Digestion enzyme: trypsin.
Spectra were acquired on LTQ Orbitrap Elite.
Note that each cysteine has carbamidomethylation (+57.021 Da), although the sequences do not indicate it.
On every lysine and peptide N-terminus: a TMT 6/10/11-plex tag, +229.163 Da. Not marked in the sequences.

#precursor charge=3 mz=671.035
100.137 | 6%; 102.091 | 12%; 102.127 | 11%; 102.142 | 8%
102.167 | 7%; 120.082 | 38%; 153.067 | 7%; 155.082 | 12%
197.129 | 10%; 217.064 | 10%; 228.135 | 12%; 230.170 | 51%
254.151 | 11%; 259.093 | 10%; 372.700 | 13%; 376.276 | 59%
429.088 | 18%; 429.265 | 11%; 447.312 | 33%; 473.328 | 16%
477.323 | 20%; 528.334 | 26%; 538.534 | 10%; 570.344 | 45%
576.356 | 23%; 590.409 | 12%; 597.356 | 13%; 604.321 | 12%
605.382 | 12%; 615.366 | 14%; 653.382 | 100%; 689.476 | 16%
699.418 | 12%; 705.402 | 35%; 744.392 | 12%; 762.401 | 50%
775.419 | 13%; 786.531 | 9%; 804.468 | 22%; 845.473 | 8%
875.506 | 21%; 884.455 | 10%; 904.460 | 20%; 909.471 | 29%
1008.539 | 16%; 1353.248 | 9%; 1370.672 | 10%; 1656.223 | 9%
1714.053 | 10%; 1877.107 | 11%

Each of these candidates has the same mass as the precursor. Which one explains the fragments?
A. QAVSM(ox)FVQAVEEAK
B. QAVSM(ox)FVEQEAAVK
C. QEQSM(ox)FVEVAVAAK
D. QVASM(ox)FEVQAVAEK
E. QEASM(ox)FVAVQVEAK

A, QAVSM(ox)FVQAVEEAK.

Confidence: 99%
Peaks accounted for:
- 376.276: y1
- 447.312: y2
- 576.356: y3
- 705.402: y4
- 804.468: y5
- 875.506: y6
- 429.265: b2
- 528.334: b3
- 615.366: b4
- 762.401: b5
- 909.471: b6
- 1008.539: b7
- 597.356: b4-H2O
- 744.392: b5-H2O
- 845.473: b6-CH4SO
- 228.135: internal-VQ
- 259.093: internal-EE
- 120.082: imm(F)
- 230.170: intact tag